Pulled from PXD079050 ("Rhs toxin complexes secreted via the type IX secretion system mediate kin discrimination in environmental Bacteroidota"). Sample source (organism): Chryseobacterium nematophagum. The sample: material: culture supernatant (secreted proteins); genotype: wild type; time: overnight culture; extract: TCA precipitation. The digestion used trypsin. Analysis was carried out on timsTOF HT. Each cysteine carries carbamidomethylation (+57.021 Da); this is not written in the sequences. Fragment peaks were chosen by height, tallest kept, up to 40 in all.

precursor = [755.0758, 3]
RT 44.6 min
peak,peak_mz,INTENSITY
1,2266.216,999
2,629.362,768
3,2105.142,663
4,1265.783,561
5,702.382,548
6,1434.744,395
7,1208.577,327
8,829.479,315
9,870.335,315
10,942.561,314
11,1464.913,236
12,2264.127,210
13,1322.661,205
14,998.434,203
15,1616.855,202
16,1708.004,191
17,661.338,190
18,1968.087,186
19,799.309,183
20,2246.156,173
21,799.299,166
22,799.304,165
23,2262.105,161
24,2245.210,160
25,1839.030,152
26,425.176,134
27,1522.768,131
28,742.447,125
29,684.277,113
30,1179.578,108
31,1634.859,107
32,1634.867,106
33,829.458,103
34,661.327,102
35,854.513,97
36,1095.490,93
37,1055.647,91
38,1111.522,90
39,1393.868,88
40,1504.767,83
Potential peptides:
  SAHEMGADAKPIIISIPTLNGK | near certain
Calculated mass: 2262.2042 Da; Bonds covered: 14 of 21; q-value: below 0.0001; Protein: T9SS C-terminal target domain-containing protein (D1632_17445, A0A3M7L9E5); Position in protein: 61-82; Taxon: Chryseobacterium nematophagum; Precursor neutral mass: 2262.206 Da; Order not shown by the fragments: S1-A2, G6-A7, P17-K22
Fragment assignments:
mz,ion
425.176,b4
629.362,y6
661.327,b13^2
684.277,b7
702.382,y20^3
742.447,y7
799.304,b8
829.479,y8
870.335,b9
942.561,y9
998.434,b10
1055.647,y10
1095.490,b11
1208.577,b12
1265.783,y12
1393.868,y13
1434.744,b14
1464.913,y14
1616.855,b16-H2O
1634.859,b16
1708.004,y17
1839.030,y18
1968.087,y19
2105.142,y20